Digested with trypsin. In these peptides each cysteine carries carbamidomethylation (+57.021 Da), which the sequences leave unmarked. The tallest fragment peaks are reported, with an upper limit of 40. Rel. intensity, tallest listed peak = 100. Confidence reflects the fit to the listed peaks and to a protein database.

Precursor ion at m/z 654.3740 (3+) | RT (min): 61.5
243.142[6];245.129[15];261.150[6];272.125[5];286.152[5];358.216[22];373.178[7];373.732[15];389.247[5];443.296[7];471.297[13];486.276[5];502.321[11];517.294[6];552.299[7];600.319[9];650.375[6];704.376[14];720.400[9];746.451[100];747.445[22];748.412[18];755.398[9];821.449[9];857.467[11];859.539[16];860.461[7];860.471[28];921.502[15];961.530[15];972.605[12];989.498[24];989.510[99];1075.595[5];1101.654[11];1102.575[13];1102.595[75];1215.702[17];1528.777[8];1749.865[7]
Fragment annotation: 389.247 [y3], 502.321 [y4], 746.451 [y6], 373.732 [y6²⁺], 859.539 [y7], 972.605 [y8], 1101.654 [y9], 860.461 [b8], 989.510 [b9], 1102.595 [b10], 1215.702 [b11], 245.129 [int. PF], 358.216 [int. IPF], 471.297 [int. LIPF]
Candidate: FSARPSTIELIPFIIEK (confidence 0.90)
Molecular formula: C93H149N21O25; Bond coverage: 6 of 16; Order not fixed by the main ion series: F1-I8, P12-F13, I15-K17